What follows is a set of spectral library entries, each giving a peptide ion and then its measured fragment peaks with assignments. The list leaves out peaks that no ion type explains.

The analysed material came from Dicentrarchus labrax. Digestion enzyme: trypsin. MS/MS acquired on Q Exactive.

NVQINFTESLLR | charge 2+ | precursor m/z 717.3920
101.07 (51) = imm(Q)
102.06 (11) = imm(E)
120.08 (59) = imm(F)
158.09 (8) = y1-17
173.13 (14) = int. SL-28
175.12 (37) = y1
186.12 (100) = a2
201.12 (11) = int. SL
214.12 (28) = b2
214.15 (17) = int. QI-28
217.08 (7) = int. ES
228.13 (11) = int. VQ
242.15 (13) = int. QI
288.20 (9) = y2
342.18 (49) = b3
488.32 (18) = y4
601.83 (11) = y10-18^2
617.36 (17) = y5
865.48 (25) = y7
962.49 (8) = y8-17
979.52 (78) = y8
1092.60 (54) = y9
1203.63 (10) = y10-17
1220.66 (33) = y10
Certainty: confident, 99%

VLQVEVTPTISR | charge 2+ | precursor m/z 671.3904
101.07 (80) = imm(Q)
102.06 (17) = imm(E)
175.12 (14) = y1
185.16 (61) = a2
213.16 (29) = b2
328.19 (11) = int. VEV
339.17 (10) = int. QVE-18
341.22 (74) = b3
357.18 (10) = int. QVE
556.31 (30) = y5-17
573.34 (68) = y5
674.38 (58) = y6
773.45 (75) = y7
902.49 (100) = y8
1001.56 (79) = y9
1112.59 (7) = y10-17
1129.62 (20) = y10
Certainty: confident, 99%

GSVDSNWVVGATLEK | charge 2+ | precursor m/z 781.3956
129.10 (37) = y1-18
130.09 (18) = y1-17
147.11 (37) = y1
159.09 (15) = imm(W)
215.10 (9) = int. VD
226.12 (40) = b3-18
243.13 (12) = int. LE
258.14 (15) = y2-18
276.16 (20) = y2
389.24 (13) = y3
490.29 (26) = y4
543.20 (11) = b6-17
561.32 (11) = y5
618.35 (75) = y6
717.41 (100) = y7
729.29 (14) = b7-17
816.48 (74) = y8
1002.56 (38) = y9
1116.60 (10) = y10
1318.67 (23) = y12
Certainty: confident, 99%